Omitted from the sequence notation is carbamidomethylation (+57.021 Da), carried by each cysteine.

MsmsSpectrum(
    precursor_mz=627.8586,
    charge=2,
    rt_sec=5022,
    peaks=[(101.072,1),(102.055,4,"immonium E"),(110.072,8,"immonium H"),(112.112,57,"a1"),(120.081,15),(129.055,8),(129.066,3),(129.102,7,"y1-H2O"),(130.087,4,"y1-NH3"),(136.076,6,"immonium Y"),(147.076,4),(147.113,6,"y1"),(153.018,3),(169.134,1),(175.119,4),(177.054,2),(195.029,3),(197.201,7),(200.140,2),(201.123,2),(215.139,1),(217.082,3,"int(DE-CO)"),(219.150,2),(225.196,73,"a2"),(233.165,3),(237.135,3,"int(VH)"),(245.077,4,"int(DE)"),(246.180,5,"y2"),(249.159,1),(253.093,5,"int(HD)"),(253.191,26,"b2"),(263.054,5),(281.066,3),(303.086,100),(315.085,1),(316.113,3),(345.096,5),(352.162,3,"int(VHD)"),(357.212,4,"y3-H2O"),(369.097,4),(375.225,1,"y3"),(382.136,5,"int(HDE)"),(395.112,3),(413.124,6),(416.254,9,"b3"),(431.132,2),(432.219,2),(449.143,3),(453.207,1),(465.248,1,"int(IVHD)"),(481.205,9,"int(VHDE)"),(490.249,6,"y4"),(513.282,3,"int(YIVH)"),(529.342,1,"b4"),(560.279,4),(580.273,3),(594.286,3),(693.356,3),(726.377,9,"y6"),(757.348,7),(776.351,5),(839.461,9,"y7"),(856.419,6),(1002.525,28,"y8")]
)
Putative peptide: (+26.02)-IIYIVHDEVK (prob. 0.85)
Modifications: an acetaldehyde adduct on the N-terminus | Calculated monoisotopic mass: 1253.7020 Da | Error: +0.5 ppm | Protein's organism: Homo sapiens | Residues whose order the peaks leave open: I1-I2, V5-H6

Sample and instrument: The biological material was derived from Homo sapiens. The protease here was trypsin. How were the spectra acquired? On Q Exactive, using HCD.